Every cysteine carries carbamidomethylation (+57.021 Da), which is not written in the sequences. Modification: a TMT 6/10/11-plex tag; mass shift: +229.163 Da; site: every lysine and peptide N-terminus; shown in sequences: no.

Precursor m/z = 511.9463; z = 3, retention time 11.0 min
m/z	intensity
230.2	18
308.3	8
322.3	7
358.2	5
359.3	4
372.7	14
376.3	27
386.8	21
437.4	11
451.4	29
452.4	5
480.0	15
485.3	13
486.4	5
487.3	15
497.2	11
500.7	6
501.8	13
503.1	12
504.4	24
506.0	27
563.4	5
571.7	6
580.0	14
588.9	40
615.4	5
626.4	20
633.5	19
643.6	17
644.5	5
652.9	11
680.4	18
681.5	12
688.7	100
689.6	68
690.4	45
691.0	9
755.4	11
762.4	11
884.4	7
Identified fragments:
- y1 +K, 376.3
- y2 +Q, 504.4
- y3 +E, 633.5
- y4 +E, 762.4
- y7^2 +REE, 588.9
- b1 +Q, 358.2
- b3^2 +RE, 322.3
- b4^2 +E, 386.8
- b5^2 +E, 451.4
- y2-NH3, 487.3
- y4-H2O^2, 372.7
- y5-H2O^2, 437.4
- y6-H2O^2, 501.8
- b3-NH3, 626.4
- b4-NH3, 755.4
- b5-NH3, 884.4
- b7^2 or y7-H2O^2, 580.0
- p-H2O^3, 506.0
Possible identities:
* QREEEEQK (very high)
Molecular formula: C58[13C]8H110N16[15N]2O23
Monoisotopic mass: 1532.8200 Da
Explained intensity: 44%
Backbone bonds with an ion: 6 of 7
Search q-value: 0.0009

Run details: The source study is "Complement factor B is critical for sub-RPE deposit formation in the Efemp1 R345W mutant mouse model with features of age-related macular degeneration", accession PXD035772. The sample comes from Mus musculus. Proteolysis: trypsin. Which instrument and fragmentation? Orbitrap Fusion Lumos and CID. MS2 resolution: low (0.5 m/z tolerance).